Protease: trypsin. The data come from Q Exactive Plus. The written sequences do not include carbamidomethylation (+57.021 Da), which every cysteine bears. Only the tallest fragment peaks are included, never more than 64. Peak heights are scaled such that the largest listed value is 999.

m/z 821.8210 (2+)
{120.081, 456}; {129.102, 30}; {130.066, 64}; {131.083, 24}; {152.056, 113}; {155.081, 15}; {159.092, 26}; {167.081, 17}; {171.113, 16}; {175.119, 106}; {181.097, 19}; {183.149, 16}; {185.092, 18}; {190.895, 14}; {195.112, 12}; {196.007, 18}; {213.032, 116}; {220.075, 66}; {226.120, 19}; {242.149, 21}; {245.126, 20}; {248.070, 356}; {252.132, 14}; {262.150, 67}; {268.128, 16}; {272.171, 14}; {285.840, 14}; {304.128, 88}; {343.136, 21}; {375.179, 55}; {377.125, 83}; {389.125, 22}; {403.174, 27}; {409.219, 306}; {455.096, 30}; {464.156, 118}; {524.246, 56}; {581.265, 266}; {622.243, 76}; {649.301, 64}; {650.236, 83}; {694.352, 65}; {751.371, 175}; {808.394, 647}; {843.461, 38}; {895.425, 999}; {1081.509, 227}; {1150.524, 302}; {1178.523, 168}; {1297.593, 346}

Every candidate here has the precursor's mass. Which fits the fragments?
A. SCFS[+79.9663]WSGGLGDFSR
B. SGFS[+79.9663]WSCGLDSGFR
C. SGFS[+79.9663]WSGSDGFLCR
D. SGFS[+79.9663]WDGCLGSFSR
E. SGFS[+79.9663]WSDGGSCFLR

Candidate A: SCFS[+79.9663]WSGGLGDFSR. Tally of matched b and y ions: 11 for A, 4 for B, 1 for C, 3 for D and 1 for E.

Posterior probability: 99%
Labelled peaks: 175.119 y1, 262.150 y2, 409.219 y3, 524.246 y4, 581.265 y5, 694.352 y6, 751.371 y7, 808.394 y8, 895.425 y9, 1081.509 y10, 248.070 b2, 245.126 y2-NH3, 1150.524 y11-H3PO4, 1297.593 y12-H3PO4, 649.301 y12-H3PO4 2+, 377.125 b3-H2O, 464.156 b4-H3PO4, 650.236 b5-H3PO4, 220.075 a2, 171.113 internal GL, 120.081 immonium F, 159.092 immonium W